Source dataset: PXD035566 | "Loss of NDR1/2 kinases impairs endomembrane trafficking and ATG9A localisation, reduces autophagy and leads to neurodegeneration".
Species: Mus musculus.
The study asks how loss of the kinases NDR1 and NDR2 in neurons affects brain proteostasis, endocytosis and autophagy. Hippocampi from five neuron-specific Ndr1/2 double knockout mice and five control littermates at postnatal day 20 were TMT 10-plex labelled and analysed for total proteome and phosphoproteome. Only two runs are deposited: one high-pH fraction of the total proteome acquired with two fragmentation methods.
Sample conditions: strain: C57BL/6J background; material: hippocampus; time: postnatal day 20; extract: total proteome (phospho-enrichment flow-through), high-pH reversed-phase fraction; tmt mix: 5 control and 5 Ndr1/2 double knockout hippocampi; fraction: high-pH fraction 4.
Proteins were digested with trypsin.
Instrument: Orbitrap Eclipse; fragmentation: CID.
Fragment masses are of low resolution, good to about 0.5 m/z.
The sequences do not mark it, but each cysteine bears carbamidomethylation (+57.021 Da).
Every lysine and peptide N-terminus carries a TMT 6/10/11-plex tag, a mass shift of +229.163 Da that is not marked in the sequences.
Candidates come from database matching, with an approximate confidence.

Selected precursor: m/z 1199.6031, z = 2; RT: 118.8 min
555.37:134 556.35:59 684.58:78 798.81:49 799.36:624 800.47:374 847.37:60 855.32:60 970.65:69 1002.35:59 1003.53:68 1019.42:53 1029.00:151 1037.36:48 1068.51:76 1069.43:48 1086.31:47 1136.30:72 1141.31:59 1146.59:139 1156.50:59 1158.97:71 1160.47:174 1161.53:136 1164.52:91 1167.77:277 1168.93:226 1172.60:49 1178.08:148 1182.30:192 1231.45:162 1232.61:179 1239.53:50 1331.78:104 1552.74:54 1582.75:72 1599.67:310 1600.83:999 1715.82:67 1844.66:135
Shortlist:
1. LPDEDPTAVAGTFSCTMK, 90%
Formula: C98[13C]8H170N22[15N]2O34S2
Calculated monoisotopic mass: 2397.1962 Da
Share of listed intensity explained: 50%
Protein: Coatomer subunit gamma-2 (Copg2, Q9QXK3)
Observed mass: 2397.192 Da
Order not fixed by the main ion series: L1-D3, P6-A8, G11-T12, S14-K18
Ions assigned: b3 = 555.37 | b3 M+1 = 556.35 | b4 = 684.58 | b5 = 799.36 | b5 M+1 = 800.47 | y5 = 855.32 | y6 = 1002.35 | y17-H2O++ = 1019.42 | b8 = 1068.51 | b8 M+1 = 1069.43 | y8 = 1160.47 | y8 M+1 = 1161.53 | b9 = 1167.77 | b9 M+1 = 1168.93 | y9 = 1231.45 | y13-NH3 = 1582.75 | y13 = 1599.67